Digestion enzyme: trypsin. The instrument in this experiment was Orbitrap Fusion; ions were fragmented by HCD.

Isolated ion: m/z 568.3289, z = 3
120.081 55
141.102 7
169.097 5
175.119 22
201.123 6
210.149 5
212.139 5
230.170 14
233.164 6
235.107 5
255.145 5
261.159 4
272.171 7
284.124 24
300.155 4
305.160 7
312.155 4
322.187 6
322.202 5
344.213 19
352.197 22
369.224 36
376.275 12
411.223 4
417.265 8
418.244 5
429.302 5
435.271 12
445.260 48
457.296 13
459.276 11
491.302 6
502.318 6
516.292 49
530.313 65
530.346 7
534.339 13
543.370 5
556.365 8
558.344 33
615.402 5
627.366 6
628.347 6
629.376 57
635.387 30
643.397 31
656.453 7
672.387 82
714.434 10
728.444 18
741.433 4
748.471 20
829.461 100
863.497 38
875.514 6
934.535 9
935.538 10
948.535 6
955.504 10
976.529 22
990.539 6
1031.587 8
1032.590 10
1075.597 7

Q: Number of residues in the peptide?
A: 13 residues in total.

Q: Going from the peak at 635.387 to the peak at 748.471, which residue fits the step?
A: The match is leucine or isoleucine (L/I): gap 113.084, residue mass 113.084.

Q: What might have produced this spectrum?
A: (tmt)-NTLNPADITVLFR (prob. 0.99)

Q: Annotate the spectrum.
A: 120.08 imm. F | 141.10 PA-CO internal | 169.10 PA internal | 175.12 y(1) | 201.12 TV internal | 230.17 whole tag | 233.16 LF-CO internal | 261.16 LF internal | 284.12 PAD internal | 300.16 ADI internal | 305.16 y(2)-NH3 | 322.19 y(2) | 344.21 b(1) | 417.27 a(2) | 418.24 y(3)-NH3 | 435.27 y(3) | 445.26 b(2) | 516.29 y(9)++ | 530.35 a(3) | 534.34 y(4) | 558.34 b(3) | 635.39 y(5) | 672.39 b(4) | 748.47 y(6) | 863.50 y(7) | 934.54 y(8) | 935.54 y(8) iso1 | 955.50 b(7) | 1031.59 y(9)
Likely interfering peptide: (tmt)-AGTAIADFVIFPPR (3+), giving 272.17 y(2) | 369.22 y(3) | 459.28 b(3) | 530.31 b(4) | 629.38 y(5) | 643.40 b(5) | 714.43 b(6) | 728.44 y(6) | 829.46 b(7) | 875.51 y(7) | 976.53 b(8) | 990.54 y(8) | 1075.60 b(9)